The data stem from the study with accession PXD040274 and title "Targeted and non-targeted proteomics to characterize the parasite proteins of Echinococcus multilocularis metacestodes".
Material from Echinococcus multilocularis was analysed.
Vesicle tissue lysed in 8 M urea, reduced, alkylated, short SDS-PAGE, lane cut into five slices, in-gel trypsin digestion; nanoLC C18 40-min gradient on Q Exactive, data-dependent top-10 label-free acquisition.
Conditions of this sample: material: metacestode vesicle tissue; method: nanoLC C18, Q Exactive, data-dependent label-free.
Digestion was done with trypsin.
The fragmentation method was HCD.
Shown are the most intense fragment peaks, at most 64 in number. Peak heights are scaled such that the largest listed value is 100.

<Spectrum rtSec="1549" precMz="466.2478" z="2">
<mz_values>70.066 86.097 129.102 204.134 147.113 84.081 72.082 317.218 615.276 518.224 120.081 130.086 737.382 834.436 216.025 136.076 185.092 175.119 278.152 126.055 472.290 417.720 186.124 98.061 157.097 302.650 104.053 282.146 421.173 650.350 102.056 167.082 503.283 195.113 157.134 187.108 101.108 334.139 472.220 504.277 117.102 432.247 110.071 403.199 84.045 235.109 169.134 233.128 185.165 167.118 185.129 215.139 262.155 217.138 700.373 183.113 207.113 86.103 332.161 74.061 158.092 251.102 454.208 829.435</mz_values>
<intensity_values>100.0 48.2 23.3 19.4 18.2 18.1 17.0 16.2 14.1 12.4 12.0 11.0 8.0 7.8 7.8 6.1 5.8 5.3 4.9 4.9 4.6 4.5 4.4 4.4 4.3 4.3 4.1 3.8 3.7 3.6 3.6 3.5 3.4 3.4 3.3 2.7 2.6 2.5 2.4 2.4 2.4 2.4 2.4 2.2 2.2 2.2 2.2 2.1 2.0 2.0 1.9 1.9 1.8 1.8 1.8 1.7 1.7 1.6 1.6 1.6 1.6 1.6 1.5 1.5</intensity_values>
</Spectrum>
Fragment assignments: 147.113 = y1 +K; 204.134 = y2 +G; 317.218 = y3 +I; 432.247 = y4 +D; 503.283 = y5 +A; 650.350 = y6 +F; 737.382 = y7 +S; 834.436 = y8 +P; 417.720 = y8++; 195.113 = b2 +PP; 282.146 = b3 +S; 615.276 = b6 +FAD; 129.102 = y1-H2O; 130.086 = y1-NH3; 186.124 = y2-H2O; 187.108 = y2-NH3; 167.118 = a2; 157.097 = PS-CO internal; 167.082 = PS-H2O internal; 185.092 = PS internal; 207.113 = SF-CO internal; 235.109 = SF internal; 332.161 = PSF internal; 334.139 = FAD internal; 403.199 = PSFA internal; 421.173 = SFAD internal; 518.224 = PSFAD internal; 70.066 = Imm-P; 84.081 = Imm-K-NH3; 86.097 = Imm-L/I; 101.108 = Imm-K; 120.081 = Imm-F
Candidate: PPSFADIGK 99%
Modifications: none
Elemental formula: C43H66N10O13
Calculated mass: 930.4811 Da
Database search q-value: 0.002
From protein: Voltage dependent anion channel protein 2 (EmuJ_000297500, A0A068Y073)
Protein positions: 17-25
Organism: Echinococcus multilocularis
Precursor neutral mass: 930.481 Da
Termini: one end was not made by the enzyme